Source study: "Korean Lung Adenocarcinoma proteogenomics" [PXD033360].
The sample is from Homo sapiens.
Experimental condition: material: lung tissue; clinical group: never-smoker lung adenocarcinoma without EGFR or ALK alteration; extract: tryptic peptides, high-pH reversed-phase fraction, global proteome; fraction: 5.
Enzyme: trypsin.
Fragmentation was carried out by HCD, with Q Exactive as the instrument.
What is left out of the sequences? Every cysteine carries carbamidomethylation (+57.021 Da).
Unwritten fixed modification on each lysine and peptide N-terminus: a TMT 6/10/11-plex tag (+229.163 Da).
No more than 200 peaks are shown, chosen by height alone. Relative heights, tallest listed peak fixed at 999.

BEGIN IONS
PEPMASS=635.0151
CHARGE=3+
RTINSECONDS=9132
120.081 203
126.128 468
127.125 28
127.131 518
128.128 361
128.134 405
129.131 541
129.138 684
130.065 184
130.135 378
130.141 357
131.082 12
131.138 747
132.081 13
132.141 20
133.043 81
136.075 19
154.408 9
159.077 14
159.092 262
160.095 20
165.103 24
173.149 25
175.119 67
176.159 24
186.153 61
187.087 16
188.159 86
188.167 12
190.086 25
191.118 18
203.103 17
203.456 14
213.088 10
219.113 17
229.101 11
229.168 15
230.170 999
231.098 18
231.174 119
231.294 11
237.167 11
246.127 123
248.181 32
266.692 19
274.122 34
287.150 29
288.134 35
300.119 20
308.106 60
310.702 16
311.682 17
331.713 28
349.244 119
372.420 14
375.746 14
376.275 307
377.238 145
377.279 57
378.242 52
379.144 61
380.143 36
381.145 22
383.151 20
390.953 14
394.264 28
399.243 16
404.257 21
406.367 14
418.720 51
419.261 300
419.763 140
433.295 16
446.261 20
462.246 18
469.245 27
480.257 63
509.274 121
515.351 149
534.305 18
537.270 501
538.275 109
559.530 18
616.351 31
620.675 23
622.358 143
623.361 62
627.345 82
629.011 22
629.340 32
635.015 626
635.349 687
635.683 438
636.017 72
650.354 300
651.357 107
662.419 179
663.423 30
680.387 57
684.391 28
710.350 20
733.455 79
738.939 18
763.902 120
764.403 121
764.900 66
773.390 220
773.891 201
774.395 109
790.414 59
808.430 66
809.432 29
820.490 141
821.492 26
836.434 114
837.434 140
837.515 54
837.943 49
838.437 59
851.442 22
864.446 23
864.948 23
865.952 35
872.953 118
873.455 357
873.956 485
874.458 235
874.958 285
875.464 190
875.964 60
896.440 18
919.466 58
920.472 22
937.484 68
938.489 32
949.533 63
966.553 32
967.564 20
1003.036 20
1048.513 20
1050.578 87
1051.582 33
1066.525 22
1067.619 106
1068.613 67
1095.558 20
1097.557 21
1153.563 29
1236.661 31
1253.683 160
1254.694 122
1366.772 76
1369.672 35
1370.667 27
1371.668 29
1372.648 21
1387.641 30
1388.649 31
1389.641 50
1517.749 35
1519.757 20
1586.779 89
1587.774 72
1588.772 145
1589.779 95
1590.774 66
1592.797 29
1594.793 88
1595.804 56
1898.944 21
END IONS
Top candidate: FCIWTESAFRK [99%]
Elemental formula: C83[13C]8H137N19[15N]2O21S
Calculated monoisotopic mass: 1902.0228 Da
Precursor error: +0.4 ppm
Backbone bonds with an ion: 9 of 10
Source protein: Large ribosomal subunit protein uL4 (RPL4, P36578)
Position in protein: 249-259
Taxon: Homo sapiens
Measured neutral mass: 1902.023 Da
Marked peaks:
- 376.275: y1 +K
- 266.692: y2++ +R
- 375.746: y4++ +AF
- 837.515: y5 +S
- 419.261: y5++
- 966.553: y6 +E
- 534.305: y7++ +T
- 1253.683: y8 +W
- 627.345: y8++
- 1366.772: y9 +I
- 763.902: y10++ +C
- 377.238: b1 +F
- 537.270: b2 +C
- 650.354: b3 +I
- 836.434: b4 +W
- 937.484: b5 +T
- 1066.525: b6 +E
- 1153.563: b7 +S
- 1371.668: b9 +AF
- 515.351: y2-NH3
- 662.419: y3-NH3
- 331.713: y3-NH3++
- 733.455: y4-NH3
- 820.490: y5-NH3
- 949.533: y6-NH3
- 1050.578: y7-NH3
- 1236.661: y8-NH3
- 919.466: b5-H2O
- 1048.513: b6-H2O
- 349.244: a1
- 509.274: a2
- 622.358: a3
- 629.011: precursor-H2O+++
- 629.340: precursor-NH3+++
- 635.015: precursor+++
- 131.082: int SA-CO
- 159.077: int SA
- 191.118: int AF-CO
- 203.103: int TE-CO
- 213.088: int TE-H2O
- 219.113: int AF
- 231.098: int TE
- 246.127: int CI-CO
- 274.122: int CI
- 288.134: int WT
- 462.246: int SAFR
- 120.081: Imm-F
- 133.043: Imm-C(cam)
- 159.092: Imm-W
- 230.170: tag ion
- 126.128: reporter
- 127.125: reporter
- 127.131: reporter
- 128.128: reporter
- 128.134: reporter
- 129.131: reporter
- 129.138: reporter
- 130.135: reporter
- 130.141: reporter
- 131.138: reporter
- 132.141: reporter iso1
- 160.095: Imm-W iso1
- 231.174: tag ion iso1
- 377.279: y1 iso1
- 378.242: b1 iso1
- 419.763: y5++ iso1
- 538.275: b2 iso1
- 623.361: a3 iso1
- 635.349: precursor+++ iso1
- 635.683: precursor+++ iso2
- 636.017: precursor+++ iso3
- 651.357: b3 iso1
- 663.423: y3-NH3 iso1
- 764.403: y10++ iso1
- 764.900: y10++ iso2
- 821.492: y5-NH3 iso1
- 920.472: b5-H2O iso1
- 938.489: b5 iso1
- 967.564: y6 iso1
- 1051.582: y7-NH3 iso1
- 1254.694: y8 iso1